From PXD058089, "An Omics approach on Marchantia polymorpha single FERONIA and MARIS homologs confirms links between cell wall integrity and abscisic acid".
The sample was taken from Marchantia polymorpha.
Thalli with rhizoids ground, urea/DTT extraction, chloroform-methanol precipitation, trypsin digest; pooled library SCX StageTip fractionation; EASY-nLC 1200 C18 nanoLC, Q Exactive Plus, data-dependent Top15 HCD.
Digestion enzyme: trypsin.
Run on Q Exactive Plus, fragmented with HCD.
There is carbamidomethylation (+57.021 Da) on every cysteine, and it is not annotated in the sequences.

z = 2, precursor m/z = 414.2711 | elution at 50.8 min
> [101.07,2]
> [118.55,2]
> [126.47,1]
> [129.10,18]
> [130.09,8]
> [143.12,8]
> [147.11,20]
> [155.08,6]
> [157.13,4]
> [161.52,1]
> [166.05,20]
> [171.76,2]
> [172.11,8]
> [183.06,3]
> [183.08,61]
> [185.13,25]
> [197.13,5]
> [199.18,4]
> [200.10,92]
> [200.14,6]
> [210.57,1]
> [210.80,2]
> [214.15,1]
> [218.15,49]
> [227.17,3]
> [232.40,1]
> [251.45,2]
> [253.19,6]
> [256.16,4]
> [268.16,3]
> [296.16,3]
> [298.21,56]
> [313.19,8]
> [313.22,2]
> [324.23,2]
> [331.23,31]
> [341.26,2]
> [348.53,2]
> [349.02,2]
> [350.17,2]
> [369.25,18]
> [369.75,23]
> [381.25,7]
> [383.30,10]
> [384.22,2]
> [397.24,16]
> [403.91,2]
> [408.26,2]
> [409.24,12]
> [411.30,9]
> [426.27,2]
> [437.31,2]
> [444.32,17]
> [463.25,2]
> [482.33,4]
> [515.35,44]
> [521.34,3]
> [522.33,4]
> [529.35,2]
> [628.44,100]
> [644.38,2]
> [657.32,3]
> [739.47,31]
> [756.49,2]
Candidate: AQLALIAK
Confidence in the match: 0.99
Modifications: none | Calculated monoisotopic mass: 826.5276 Da | Share of listed intensity explained: 78% | Bond coverage: 7 of 7 | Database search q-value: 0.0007
Peak annotations:
147.11  y1
218.15  y2
331.23  y3
444.32  y4
515.35  y5
628.44  y6
756.49  y7
200.10  b2
313.19  b3
384.22  b4
129.10  y1-H2O
130.09  y1-NH3
200.14  y2-H2O
739.47  y7-NH3
183.08  b2-NH3
296.16  b3-NH3
172.11  a2
157.13  int LA-CO
185.13  int LA
199.18  int LI-CO
227.17  int LI
298.21  int LAL
369.25  int ALIA
411.30  int LALI
426.27  int QLAL
101.07  imm Q